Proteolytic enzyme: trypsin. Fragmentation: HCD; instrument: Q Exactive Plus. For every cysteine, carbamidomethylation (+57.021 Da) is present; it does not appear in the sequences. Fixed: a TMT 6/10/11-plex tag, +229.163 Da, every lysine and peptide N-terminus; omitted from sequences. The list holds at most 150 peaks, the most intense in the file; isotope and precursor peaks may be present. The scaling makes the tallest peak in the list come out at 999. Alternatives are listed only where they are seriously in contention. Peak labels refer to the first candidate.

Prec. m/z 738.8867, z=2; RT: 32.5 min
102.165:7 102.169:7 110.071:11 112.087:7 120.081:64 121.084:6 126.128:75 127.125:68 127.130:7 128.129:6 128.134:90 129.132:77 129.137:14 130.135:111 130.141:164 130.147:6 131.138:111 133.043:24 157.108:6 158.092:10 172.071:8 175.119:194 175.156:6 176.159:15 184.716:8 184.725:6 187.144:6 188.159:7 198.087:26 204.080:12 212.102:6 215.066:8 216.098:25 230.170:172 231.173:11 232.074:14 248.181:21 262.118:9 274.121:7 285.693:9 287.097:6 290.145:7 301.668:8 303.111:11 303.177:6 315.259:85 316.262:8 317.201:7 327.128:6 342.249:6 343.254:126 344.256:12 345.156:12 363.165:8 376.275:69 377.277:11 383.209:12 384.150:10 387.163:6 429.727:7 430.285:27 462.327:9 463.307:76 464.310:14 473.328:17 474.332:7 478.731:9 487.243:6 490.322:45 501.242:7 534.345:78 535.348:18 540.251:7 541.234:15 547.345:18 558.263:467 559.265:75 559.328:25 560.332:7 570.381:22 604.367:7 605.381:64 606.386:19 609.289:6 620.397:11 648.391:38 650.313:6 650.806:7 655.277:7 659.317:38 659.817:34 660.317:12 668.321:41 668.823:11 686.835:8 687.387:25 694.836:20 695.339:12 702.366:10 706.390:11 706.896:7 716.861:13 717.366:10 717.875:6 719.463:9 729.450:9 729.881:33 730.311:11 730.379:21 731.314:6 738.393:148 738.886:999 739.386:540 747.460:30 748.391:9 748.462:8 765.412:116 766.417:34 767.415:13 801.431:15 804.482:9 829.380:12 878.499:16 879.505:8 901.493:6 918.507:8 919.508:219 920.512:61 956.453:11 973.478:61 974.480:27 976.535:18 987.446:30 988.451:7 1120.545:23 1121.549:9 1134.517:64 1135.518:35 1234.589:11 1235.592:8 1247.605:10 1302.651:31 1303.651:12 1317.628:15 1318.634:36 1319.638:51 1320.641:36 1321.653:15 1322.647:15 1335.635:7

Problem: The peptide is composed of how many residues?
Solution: A total of 12 residues.

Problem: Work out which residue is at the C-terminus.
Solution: Arginine (R).

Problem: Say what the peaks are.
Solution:
y1 +R 175.119
y2 +D 290.145
y4 +PN 501.242
y5 +G 558.263
y7 +GD 730.311
y8 +V 829.380
y10 +GT 987.446
y11 +F 1134.517
b1 +I 343.254
b2 +F 490.322
b3 +G 547.345
b4 +T 648.391
b5 +V 747.460
b6 +G 804.482
b7 +D 919.508
b8 +G 976.535
b11 +PND 1302.651
y1-H2O 157.108
y1-NH3 158.092
y3-NH3 387.163
y5-H2O 540.251
y5-NH3 541.234
y6-H2O 655.277
b5-H2O 729.450
b7-H2O 901.493
a1 315.259
a2 462.327
a4 620.397
a5 719.463
precursor-H2O++ 729.881
precursor++ 738.886
int(PN) 212.102
int(PND) 327.128
int(DGPN) 384.150
immonium R-NH3 112.087
immonium F 120.081
whole tag 230.170
reporter ion 126.128
reporter ion 127.125
reporter ion 127.130
reporter ion 128.129
reporter ion 128.134
reporter ion 129.132
reporter ion 129.137
reporter ion 130.135
reporter ion 130.141
reporter ion 130.147
reporter ion 131.138
immonium F M+1 121.084
whole tag M+1 231.173
a1 M+1 316.262
b1 M+1 344.256
y5 M+1 559.265
precursor-H2O++ M+1 730.379
y7 M+1 731.314
precursor++ M+1 739.386
b5 M+1 748.462
b7 M+1 920.512
y10 M+1 988.451
y11 M+1 1135.518
b11 M+1 1303.651

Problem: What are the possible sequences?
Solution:
1) IFGTVGDGPNDR (0.99)

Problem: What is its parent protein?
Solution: Aldo/keto reductase (DQK91_21760, A0A6P1ZE48), residues 90 to 101.

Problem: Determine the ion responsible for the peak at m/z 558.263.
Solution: That peak, m/z 558.263, is y5: the last 5 residues (GPNDR), charge 1+.

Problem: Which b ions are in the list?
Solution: b1, b2, b3, b4, b5, b6, b7, b8 and b11.